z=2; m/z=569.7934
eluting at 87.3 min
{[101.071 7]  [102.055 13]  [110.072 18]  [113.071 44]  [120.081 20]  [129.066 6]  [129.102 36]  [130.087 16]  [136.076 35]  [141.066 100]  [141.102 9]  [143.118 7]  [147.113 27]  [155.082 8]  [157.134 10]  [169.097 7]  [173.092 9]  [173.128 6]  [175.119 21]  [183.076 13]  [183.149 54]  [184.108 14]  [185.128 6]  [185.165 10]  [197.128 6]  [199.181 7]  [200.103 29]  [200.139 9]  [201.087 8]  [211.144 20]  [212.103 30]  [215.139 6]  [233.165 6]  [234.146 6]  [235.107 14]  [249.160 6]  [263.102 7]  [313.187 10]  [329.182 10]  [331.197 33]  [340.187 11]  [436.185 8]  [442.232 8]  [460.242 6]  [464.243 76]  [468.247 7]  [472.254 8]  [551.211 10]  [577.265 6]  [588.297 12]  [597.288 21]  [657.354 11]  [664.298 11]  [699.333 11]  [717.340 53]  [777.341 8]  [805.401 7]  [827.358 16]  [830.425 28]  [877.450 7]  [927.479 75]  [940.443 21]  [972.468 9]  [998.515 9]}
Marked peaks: y1 (147.113); y2 (234.146); y3 (331.197); y4 (460.242); y5 (588.297); y6 (717.340); y7 (830.425); y8 (927.479); y8 2+ (464.243); y9 (998.515); b1 (141.066); b2 (212.103); y1-H2O (129.102); y1-NH3 (130.087); y3-H2O (313.187); y4-H2O (442.232); y6-H2O (699.333); a1 (113.071); a2 (184.108); internal AP-CO (141.102); internal AP (169.097); internal PI-CO (183.149); internal PI (211.144); internal PIE (340.187); internal PIEQ (468.247); internal PIEQE (597.288); immonium Q (101.071); immonium E (102.055)
Possible sequences:
1) (carb)-PAPIEQEPSK: confident
Mods: carbamylation on the N-terminus
Formula: C49H79N13O18
Theoretical neutral mass: 1137.5666 Da
Share of listed intensity explained: 65%
Backbone bonds with an ion: 9 of 9
From protein: Serine--tRNA ligase, cytoplasmic (SARS1, P49591)
Location: 473-482
Order not shown by the fragments: none

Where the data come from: The origin of the sample is Homo sapiens. Sample details: material: cell line; strain: SNU119. Proteins were subjected to digestion with trypsin. Fragmentation used: HCD.